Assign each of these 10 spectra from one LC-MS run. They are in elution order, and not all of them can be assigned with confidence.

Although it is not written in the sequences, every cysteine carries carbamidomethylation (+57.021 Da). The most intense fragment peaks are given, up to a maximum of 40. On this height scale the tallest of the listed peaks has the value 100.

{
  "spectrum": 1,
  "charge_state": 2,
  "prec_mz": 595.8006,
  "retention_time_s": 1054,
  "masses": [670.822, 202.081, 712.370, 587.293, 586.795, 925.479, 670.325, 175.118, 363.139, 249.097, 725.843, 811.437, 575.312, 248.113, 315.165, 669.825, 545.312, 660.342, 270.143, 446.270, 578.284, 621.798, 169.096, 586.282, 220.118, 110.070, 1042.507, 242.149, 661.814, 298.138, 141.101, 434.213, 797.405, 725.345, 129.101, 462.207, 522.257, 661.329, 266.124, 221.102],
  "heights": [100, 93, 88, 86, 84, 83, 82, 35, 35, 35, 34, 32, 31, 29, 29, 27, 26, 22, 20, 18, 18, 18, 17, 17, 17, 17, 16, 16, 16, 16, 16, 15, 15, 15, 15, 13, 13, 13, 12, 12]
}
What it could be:
* QHNVHESIAR [confident]
Mods: none; Formula: C49H79N19O16; Precursor error: -7.2 ppm; Stretches of unproven order: Q1-H2, S7-A9
Labelled peaks: Imm-H (110.070); y1 (175.118); b2-H2O (248.113); b2-NH3 (249.097); b2 (266.124); b3-NH3 (363.139); y4 (446.270); b4-NH3 (462.207); y5 (575.312); parent-H2O^2+ (586.795); parent-NH3^2+ (587.293); y6 (712.370); y7 (811.437); y8 (925.479)

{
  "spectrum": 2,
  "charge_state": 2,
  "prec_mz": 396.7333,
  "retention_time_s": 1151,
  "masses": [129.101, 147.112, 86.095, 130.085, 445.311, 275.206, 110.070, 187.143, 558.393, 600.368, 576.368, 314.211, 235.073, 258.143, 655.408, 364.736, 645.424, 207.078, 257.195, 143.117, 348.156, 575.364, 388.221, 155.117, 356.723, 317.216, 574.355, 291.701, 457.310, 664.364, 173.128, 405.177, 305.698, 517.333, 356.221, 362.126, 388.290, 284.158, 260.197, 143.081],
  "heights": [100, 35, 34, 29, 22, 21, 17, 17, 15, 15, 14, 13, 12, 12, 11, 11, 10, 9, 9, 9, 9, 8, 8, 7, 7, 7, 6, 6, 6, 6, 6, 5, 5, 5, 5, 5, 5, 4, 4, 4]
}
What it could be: unassigned

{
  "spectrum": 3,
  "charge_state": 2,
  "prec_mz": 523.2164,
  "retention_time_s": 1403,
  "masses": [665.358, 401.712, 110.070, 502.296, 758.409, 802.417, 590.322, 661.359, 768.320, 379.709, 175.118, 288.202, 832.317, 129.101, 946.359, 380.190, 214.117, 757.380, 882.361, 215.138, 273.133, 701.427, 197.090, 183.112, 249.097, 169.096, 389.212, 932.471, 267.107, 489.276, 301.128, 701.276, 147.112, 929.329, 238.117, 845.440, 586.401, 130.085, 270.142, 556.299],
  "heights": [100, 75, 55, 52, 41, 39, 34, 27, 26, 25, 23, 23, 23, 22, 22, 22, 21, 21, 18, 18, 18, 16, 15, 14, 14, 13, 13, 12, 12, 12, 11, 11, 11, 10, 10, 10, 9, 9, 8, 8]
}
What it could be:
* VNMDM(ox)YEK [probable]
Mods: oxidation on M5; Formula: C43H68N10O16S2; Precursor error: -7.0 ppm; Stretches of unproven order: D4-E7
Labelled peaks: y1-H2O (129.101); y1-NH3 (130.085); y1 (147.112); b2-NH3 (197.090); b2 (214.117); y5 (701.276); y6-CH4SO (768.320); y6 (832.317); y7-CH4SO (882.361); y7-NH3 (929.329); y7 (946.359)
Likely also present: LSSPATLNSR (2+), giving y1 (175.118); y4 (489.276); y5 (590.322); y6 (661.359); y7 (758.409); y8 (845.440); y9 (932.471)

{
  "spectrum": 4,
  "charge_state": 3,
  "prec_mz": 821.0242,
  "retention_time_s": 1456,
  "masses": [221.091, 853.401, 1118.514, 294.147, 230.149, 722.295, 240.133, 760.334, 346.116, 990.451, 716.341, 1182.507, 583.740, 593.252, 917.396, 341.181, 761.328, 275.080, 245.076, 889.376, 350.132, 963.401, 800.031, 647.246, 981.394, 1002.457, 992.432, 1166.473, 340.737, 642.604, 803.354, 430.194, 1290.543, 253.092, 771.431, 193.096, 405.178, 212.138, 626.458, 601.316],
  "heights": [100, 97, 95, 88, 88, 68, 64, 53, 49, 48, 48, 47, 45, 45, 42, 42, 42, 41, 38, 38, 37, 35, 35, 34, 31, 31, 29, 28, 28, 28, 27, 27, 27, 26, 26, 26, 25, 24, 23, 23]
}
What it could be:
* YGEKDEVCNAIGAHHDEIEM(ox)K [confident]
Mods: oxidation on M20; Formula: C102H157N29O38S2; Precursor error: -7.2 ppm; Stretches of unproven order: Y1-G2, V7-C8, N9-A10, G12-H14, H15-E17, I18-E19, M20-K21
Labelled peaks: a2 (193.096); b2 (221.091); y2-CH4SO (230.149); y2 (294.147); int. CNA (346.116); b3 (350.132); y3-H2O (405.178); int. GEKD (430.194); b10^2+ (583.740); b5 (593.252); y5-CH4SO (601.316); y6-CH4SO (716.341); b6 (722.295); b7-H2O (803.354); y7-CH4SO (853.401); y7 (917.396); b17^2+ (963.401); b8 (981.394); y17^2+ (992.432); y10-CH4SO (1118.514); b10 (1166.473); y10 (1182.507)

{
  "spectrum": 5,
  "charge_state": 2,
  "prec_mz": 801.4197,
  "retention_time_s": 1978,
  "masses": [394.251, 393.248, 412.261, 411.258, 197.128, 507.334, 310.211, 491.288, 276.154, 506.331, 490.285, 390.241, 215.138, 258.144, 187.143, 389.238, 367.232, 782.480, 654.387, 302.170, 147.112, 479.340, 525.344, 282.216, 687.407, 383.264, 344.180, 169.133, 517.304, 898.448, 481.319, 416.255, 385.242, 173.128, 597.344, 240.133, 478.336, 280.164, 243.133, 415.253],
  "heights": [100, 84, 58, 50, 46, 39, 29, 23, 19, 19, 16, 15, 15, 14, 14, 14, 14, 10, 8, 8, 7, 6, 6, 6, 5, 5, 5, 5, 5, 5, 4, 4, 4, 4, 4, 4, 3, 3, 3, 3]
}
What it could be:
* TLFDKVWDSHVVR [probable]
Mods: none; Formula: C74H112N20O20; Precursor error: -7.1 ppm; Stretches of unproven order: T1-L2, F3-V6, W7-D8, S9-R13
Labelled peaks: a2 (187.143); b2-H2O (197.128); b2 (215.138); y5 (597.344); y7 (898.448)

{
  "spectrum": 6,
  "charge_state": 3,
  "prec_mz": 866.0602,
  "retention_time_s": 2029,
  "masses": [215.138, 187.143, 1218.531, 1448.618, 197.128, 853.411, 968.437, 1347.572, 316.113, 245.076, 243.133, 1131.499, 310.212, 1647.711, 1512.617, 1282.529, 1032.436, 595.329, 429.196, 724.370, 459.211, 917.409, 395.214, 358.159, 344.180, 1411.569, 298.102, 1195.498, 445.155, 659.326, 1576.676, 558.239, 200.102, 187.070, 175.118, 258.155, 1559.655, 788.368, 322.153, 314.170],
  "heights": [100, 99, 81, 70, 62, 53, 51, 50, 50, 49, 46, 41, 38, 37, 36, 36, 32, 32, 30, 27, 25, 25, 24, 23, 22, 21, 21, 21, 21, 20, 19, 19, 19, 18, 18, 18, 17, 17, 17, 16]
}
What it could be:
* ITLEADEIAQTESYDEESLHM(ox)R [confident]
Mods: oxidation on M21; Formula: C108H170N28O44S; Precursor error: -2.3 ppm; Stretches of unproven order: I1-T2, L3-Q10, S18-L19
Labelled peaks: y1 (175.118); int. AD (187.070); a2 (187.143); b2-H2O (197.128); int. AQ (200.102); b2 (215.138); int. LE (243.133); int. DE (245.076); y2-CH4SO (258.155); int. EAD-H2O (298.102); b3-H2O (310.212); int. LEA (314.170); int. EAD (316.113); y2 (322.153); int. TLE (344.180); int. DEI (358.159); y3-CH4SO (395.214); int. LEAD (429.196); int. EADE (445.155); y3 (459.211); y5-CH4SO (595.329); y5 (659.326); y6-CH4SO (724.370); y6 (788.368); y7-CH4SO (853.411); y7 (917.409); y8-CH4SO (968.437); y8 (1032.436); y9-CH4SO (1131.499); y9 (1195.498); y10-CH4SO (1218.531); y10 (1282.529); y11-CH4SO (1347.572); y11 (1411.569); y12-CH4SO (1448.618); y12 (1512.617); y13-CH4SO (1576.676); y14-CH4SO (1647.711)

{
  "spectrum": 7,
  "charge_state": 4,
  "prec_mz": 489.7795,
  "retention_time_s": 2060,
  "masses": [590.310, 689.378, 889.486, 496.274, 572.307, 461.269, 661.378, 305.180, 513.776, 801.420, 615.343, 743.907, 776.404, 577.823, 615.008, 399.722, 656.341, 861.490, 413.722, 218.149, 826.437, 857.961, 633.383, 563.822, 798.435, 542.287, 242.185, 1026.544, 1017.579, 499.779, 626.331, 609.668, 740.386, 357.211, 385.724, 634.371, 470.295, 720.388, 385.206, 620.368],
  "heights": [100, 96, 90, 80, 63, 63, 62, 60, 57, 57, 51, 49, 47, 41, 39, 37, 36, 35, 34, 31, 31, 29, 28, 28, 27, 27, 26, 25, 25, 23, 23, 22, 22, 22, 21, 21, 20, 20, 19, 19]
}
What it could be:
* IKIDFRPFIHVEGVSAK [confident]
Mods: none; Formula: C92H146N24O23; Precursor error: -5.3 ppm; Stretches of unproven order: F5-F8, G13-V14, A16-K17
Labelled peaks: y2 (218.149); b2 (242.185); y3 (305.180); int. KID (357.211); int. VEGV (385.206); y8^2+ (413.722); y5 (461.269); b4 (470.295); y13^3+ (496.274); y15^3+ (572.307); y6 (590.310); y16^3+ (615.008); y16^3+ isotope (615.343); b10^2+ (634.371); y7 (689.378); y13^2+ (743.907); y14^2+ (801.420); y8 (826.437); y15^2+ (857.961); b8 (1017.579)

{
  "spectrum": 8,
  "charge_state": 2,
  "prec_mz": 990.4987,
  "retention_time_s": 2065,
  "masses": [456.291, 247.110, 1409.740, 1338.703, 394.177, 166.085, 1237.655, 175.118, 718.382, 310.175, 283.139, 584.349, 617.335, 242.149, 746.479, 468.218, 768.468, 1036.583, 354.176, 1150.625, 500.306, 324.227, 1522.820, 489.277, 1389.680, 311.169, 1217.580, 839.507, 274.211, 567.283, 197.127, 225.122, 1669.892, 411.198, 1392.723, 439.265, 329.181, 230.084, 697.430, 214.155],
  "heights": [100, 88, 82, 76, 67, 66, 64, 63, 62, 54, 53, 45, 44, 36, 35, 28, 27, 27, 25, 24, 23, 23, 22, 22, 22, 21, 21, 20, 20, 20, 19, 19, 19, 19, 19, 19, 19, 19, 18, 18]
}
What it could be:
* VM(ox)FIATSNNM(ox)AAIQPALR [probable]
Mods: oxidation on M2 and oxidation on M10; Formula: C85H142N24O26S2; Precursor error: -7.1 ppm; Stretches of unproven order: V1-M2, I4-M10, P15-L17
Labelled peaks: y1 (175.118); b2 (247.110); b3 (394.177); y4-NH3 (439.265); y4 (456.291); y5 (584.349); y6 (697.430); y7 (768.468); y8 (839.507); y10-CH4SO (1036.583); y11-CH4SO (1150.625); y12-CH4SO (1237.655); y13-CH4SO (1338.703); y14-CH4SO (1409.740); y15-CH4SO (1522.820); y16-CH4SO (1669.892)

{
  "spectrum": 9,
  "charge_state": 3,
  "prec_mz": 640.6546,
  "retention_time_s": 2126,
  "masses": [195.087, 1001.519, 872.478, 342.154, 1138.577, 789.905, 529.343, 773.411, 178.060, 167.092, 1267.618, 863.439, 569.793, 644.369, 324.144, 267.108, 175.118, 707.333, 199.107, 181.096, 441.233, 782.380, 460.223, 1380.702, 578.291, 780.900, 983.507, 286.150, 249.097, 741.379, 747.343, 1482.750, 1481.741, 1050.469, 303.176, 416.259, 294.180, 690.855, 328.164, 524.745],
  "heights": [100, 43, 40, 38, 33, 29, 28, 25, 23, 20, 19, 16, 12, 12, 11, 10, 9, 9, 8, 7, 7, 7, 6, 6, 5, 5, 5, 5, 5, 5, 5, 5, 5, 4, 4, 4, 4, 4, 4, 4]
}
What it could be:
* GHFPTIEHEVEDLIQR [confident]
Mods: none; Formula: C85H130N24O27; Precursor error: -6.1 ppm; Stretches of unproven order: G1-H2
Labelled peaks: a2 (167.092); y1 (175.118); int. PT-H2O (181.096); b2 (195.087); int. PT (199.107); int. EH-H2O (249.097); int. EH (267.108); y2-NH3 (286.150); y2 (303.176); b3-H2O (324.144); b3 (342.154); y3 (416.259); int. PTIE (441.233); b8^2+ (460.223); b9^2+ (524.745); y4 (529.343); y9^2+ (569.793); int. PTIEH (578.291); y5 (644.369); y11^2+ (690.855); int. PTIEHE (707.333); y12^2+ (741.379); y6 (773.411); y13-H2O^2+ (780.900); b7 (782.380); y13^2+ (789.905); y14^2+ (863.439); y7 (872.478); y8-H2O (983.507); y8 (1001.519); y9 (1138.577); y10 (1267.618); y11 (1380.702); y12 (1481.741); y12 isotope (1482.750)

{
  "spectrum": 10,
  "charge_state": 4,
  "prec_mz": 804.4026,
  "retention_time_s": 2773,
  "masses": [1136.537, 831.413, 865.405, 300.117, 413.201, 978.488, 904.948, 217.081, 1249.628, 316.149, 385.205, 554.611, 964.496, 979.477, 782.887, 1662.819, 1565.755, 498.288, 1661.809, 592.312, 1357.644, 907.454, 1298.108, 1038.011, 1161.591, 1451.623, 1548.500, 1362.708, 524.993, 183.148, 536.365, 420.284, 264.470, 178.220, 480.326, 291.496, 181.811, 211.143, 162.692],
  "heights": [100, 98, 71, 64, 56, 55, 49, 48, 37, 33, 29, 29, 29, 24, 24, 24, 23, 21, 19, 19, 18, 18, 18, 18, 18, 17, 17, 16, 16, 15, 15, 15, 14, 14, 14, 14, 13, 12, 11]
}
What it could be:
* APIYFASDLISEVFPSDLIGDYQFHNKK [probable]
Mods: none; Formula: C151H220N34O44; Precursor error: -6.5 ppm; Stretches of unproven order: A1-F5, A6-D8, I10-V13, S16-D17, G20-D21, Y22-K28
Labelled peaks: int. PI-CO (183.148); int. PI (211.143); int. SE (217.081); int. PSD (300.117); int. SDL (316.149); int. PSDL (413.201); y14^3+ (554.611); b5 (592.312); y13^2+ (782.887); y14^2+ (831.413); b8 (865.405); y15^2+ (904.948); y7 (964.496); b9 (978.488); y9 (1136.537); y10 (1249.628); y11 (1362.708); y14 (1661.809); y14 isotope (1662.819)

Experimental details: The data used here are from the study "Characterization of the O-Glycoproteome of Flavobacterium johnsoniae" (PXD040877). Species: Flavobacterium johnsoniae UW101. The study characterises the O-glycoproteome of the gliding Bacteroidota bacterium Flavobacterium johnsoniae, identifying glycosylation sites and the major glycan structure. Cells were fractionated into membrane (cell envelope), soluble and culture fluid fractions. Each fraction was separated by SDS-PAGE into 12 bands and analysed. Sample details: strain: UW101; material: soluble fraction; extract: SDS-PAGE gel bands, trypsin digest. Enzyme used for proteolysis: trypsin. Source instrument: Orbitrap Fusion Lumos.